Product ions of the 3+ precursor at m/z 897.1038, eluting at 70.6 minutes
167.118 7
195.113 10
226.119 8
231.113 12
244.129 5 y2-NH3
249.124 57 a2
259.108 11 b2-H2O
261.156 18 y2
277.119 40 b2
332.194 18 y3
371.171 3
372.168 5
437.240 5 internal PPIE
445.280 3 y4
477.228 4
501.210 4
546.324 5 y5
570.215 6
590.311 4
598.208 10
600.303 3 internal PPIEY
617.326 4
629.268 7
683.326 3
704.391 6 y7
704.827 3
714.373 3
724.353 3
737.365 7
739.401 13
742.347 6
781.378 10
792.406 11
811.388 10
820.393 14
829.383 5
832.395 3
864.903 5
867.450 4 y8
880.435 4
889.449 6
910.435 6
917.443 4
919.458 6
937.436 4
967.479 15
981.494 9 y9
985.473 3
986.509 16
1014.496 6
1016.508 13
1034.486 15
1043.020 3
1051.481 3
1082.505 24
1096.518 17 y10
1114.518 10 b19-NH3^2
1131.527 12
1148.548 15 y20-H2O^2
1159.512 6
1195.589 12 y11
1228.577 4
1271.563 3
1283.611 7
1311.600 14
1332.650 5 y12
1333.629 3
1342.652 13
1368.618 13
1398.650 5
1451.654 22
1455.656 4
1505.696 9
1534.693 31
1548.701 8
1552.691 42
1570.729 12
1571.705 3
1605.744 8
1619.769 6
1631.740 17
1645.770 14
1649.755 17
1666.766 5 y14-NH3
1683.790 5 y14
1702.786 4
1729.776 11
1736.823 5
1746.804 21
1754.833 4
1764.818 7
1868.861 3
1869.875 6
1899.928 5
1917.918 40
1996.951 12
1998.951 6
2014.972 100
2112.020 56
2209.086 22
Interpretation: EFVPPPPIEYM(+57.02)HVDNYGTTIANK - 15%; EFVPPPPIEYMH(+57.02)VDNYGTTIANK - 10%; something unlisted - 75%
Observed mass: 2688.290 Da

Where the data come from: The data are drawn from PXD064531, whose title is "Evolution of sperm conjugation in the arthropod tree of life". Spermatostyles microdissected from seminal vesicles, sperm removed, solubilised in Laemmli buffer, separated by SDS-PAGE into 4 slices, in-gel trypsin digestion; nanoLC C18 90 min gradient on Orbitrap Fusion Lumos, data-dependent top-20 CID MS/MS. Experimental condition: organism: Cuerna striata; material: spermatostyles (pooled from several males); extract: SDS-PAGE gel slice, in-gel tryptic digest; fraction: gel slice 3. Protease: trypsin. The instrument used was Orbitrap Fusion Lumos.